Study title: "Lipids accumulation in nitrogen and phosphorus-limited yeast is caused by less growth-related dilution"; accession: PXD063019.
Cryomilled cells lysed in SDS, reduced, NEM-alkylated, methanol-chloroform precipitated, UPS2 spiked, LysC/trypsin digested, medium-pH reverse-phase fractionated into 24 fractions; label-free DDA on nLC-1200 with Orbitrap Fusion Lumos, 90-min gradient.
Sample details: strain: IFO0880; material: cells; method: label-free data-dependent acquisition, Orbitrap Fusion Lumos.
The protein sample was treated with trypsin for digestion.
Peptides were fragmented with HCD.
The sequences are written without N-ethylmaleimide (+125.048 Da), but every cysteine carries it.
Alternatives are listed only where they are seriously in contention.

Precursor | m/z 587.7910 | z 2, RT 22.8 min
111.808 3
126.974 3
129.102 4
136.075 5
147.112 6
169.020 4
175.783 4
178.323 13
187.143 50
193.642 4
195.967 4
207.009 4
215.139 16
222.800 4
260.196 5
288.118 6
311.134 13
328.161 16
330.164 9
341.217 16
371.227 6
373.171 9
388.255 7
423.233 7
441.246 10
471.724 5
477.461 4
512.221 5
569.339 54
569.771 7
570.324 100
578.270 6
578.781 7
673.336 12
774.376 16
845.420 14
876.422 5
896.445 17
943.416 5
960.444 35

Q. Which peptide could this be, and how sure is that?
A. TLDATGQM(+15.99)PPK
Est. probability: 0.99
Lower-ranked matches: n/a

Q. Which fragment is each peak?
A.
a2 187.143
y9 960.444
y9-CH4SO 896.445
y3 341.217
b2 215.139
y7 774.376
y8 845.420
y6 673.336
b3 330.164
prec-H2O^2+ 578.781
y1 147.112
internal DAT 288.118
y9-H2O^2+ 471.724
y9-NH3 943.416
y1-H2O 129.102

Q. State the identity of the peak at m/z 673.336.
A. Ion: y6. m/z: 673.336. Corresponds to the last 6 residues (GQMPPK), charge 1+.